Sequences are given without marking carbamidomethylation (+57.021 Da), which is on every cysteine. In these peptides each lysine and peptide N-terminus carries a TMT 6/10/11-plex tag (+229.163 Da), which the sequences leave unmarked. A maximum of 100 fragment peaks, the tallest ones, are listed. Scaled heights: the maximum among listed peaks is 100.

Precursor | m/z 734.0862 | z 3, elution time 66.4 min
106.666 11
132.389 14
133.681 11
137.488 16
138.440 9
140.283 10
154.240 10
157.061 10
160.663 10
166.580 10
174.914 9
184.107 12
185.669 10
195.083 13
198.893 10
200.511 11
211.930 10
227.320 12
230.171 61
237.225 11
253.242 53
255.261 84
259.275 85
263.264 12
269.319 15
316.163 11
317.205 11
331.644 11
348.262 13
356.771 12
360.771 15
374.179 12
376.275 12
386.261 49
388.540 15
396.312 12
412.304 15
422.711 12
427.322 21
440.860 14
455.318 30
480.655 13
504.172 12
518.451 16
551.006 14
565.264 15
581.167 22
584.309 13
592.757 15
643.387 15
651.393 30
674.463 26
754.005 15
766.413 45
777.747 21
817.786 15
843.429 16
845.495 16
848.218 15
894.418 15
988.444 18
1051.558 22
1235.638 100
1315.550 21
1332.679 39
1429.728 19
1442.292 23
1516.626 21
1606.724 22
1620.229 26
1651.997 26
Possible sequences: {"SKPPPPSEGVDSSTK": "99%"}
Mods: only the fixed ones | Formula: C88[13C]12H165N20[15N]3O31 | Mass error: +0.6 ppm | Share of listed intensity explained: 29% | Order not shown by the fragments: P6-S7, E8-V10, S12-T14
Identified fragments: cleaved tag (230.171) | b1 (317.205) | y1 (376.275) | b3(2+) (386.261) | internal-PPPSEG (565.264) | y4 (651.393) | b2 (674.463) | y5 (766.413) | y8 (1051.558) | y10 (1235.638) | y11 (1332.679) | y12 (1429.728)

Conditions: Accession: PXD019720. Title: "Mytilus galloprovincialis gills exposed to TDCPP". Sample species: Mytilus galloprovincialis. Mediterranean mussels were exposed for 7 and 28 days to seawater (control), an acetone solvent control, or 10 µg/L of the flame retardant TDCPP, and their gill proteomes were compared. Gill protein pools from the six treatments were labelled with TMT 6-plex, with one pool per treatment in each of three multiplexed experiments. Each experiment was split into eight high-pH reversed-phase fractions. The sample: run type: fraction series; material: gills; mixed conditions: control, solvent control (acetone) and TDCPP 10 µg/L at 7 and 28 days; extract: high pH reversed-phase peptide fraction; fraction: fraction 5. The enzyme used for digestion was trypsin. MS instrument: LTQ Orbitrap Elite.